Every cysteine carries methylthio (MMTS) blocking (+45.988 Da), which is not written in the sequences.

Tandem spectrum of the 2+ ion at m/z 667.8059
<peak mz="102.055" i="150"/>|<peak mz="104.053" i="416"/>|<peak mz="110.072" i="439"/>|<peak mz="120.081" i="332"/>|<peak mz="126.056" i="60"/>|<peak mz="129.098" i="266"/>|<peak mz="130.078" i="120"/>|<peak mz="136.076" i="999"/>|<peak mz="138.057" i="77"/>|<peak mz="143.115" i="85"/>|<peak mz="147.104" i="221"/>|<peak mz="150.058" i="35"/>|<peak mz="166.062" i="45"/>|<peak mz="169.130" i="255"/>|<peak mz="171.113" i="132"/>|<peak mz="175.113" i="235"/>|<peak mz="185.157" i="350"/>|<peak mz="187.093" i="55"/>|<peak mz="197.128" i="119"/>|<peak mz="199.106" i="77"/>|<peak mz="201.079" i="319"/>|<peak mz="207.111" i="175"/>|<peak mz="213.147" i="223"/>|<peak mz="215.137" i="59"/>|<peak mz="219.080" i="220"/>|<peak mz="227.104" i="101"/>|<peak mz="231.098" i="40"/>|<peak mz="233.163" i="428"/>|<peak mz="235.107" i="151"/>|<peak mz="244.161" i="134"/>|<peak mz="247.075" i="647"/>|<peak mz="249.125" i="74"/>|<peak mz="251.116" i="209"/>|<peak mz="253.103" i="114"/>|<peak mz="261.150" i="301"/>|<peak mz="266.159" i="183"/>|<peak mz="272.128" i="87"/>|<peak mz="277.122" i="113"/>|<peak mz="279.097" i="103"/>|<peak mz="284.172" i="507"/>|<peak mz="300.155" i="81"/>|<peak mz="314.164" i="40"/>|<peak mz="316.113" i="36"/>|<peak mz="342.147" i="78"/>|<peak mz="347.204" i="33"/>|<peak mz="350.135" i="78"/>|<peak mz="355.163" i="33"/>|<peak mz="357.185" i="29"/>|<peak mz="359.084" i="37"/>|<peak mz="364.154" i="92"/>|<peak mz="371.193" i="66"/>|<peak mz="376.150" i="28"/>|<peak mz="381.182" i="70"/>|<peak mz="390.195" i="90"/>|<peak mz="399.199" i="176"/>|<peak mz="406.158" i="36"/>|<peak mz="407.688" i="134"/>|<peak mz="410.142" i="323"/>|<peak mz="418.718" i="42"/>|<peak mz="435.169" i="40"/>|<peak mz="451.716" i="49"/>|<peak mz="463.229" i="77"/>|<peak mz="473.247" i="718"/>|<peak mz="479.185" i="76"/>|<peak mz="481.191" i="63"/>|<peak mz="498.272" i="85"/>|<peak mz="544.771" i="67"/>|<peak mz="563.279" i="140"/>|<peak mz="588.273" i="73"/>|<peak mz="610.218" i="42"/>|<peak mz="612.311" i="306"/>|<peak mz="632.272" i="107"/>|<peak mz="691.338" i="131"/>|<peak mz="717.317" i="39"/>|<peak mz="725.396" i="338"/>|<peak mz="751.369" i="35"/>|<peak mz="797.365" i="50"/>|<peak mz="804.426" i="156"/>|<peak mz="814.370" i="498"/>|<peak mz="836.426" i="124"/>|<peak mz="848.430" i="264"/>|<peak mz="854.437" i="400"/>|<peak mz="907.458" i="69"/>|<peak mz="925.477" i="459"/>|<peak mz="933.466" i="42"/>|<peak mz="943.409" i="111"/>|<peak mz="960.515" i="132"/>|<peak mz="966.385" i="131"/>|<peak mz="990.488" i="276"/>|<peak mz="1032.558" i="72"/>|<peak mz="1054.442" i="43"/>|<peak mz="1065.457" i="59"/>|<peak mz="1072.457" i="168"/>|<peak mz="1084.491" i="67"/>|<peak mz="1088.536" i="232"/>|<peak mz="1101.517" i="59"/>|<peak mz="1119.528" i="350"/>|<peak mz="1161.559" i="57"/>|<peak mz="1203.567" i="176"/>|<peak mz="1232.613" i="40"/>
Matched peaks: 284.172 y2 +HK | 399.199 y3 +D | 498.272 y4 +V | 612.311 y5 +N | 725.396 y6 +I | 854.437 y7 +E | 925.477 y8 +A | 1088.536 y9 +Y | 544.771 y9 2+ | 1203.567 y10 +D | 247.075 b2 +MD | 410.142 b3 +Y | 610.218 b5 +AE | 836.426 y7-H2O | 418.718 y7-H2O 2+ | 907.458 y8-H2O | 219.080 a2 | 350.135 DYA internal | 102.055 immonium E | 104.053 immonium M | 110.072 immonium H | 136.076 immonium Y
Possible peptides:
* MDYAEINVDHK (prob. 0.99)
Error: -0.0 ppm
Bond coverage: 9 of 10
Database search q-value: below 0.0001
Protein: Vigilin (HDLBP, A0A8V1A0C9)
Residues: 514-524
Precursor neutral mass: 1333.597 Da
Order taken from the database: H10-K11
Likely co-fragmented peptide: LFEEPEDPSNR [z=2] - 473.247 y4 | 588.273 y5 | 717.317 y6 | 814.370 y7 | 943.409 y8 | 1072.457 y9

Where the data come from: The specimen is from Gallus gallus. Conditions of this sample: strain: specific-pathogen-free White Leghorn; material: spleen; time: 4 days post-infection. Peptides were generated by digestion with trypsin. Mass spectrometer: Q Exactive.